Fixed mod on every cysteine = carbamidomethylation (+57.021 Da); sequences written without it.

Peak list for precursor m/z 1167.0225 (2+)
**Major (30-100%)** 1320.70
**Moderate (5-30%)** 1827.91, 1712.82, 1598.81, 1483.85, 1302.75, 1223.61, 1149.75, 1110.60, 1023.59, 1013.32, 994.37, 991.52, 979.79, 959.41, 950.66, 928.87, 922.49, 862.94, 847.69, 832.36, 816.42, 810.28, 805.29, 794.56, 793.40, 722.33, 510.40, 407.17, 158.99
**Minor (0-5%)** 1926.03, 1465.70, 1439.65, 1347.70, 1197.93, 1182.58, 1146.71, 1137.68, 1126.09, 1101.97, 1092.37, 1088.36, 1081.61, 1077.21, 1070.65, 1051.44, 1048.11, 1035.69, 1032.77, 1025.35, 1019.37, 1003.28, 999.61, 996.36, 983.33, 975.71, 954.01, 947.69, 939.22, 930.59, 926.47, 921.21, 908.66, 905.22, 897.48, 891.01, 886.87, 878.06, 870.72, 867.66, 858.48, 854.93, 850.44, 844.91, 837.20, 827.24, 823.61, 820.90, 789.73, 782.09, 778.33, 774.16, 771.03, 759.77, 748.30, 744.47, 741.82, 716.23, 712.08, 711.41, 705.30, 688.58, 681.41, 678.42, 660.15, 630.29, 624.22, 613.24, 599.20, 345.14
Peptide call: GYWVDNDYPLSTEAPDFTSR
Certainty: 99%
PTMs: none | Mass error: +0.9 ppm | Intensity explained: 48% | Bond coverage: 11 of 19 | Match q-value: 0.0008
Fragment assignments:
| m/z | ion |
|---|---|
| 1320.70 | y12 |
| 1483.85 | y13 |
| 722.33 | y6 |
| 1827.91 | y16 |
| 793.40 | y7 |
| 1110.60 | y10 or b9 |
| 510.40 | y4 |
| 1023.59 | y9 |
| 1712.82 | y15 |
| 158.99 | W immonium |
| 1302.75 | y12-H2O |
| 1598.81 | y14 |
| 407.17 | b3 |
| 922.49 | y8 |
| 794.56 | y7 M+1 |
| 832.36 | b7-H2O |
| 1465.70 | y13-H2O |
| 705.30 | y6-NH3 |
| 850.44 | b7 |
| 996.36 | b8-NH3 |

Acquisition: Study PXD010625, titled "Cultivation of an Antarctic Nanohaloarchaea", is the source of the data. Conditions of this sample: run type: fraction series; organism: Candidatus Nanohaloarchaeum antarcticus with Halorubrum lacusprofundi (enrichment co-culture); material: cells (whole cell protein extract); extract: SDS-PAGE gel slice, in-gel trypsin digest; fraction: gel slice 175-315 kDa. Digestion enzyme: trypsin. Acquired on Orbitrap Fusion Lumos. Low-resolution MS/MS; allow 0.5 m/z on fragment masses.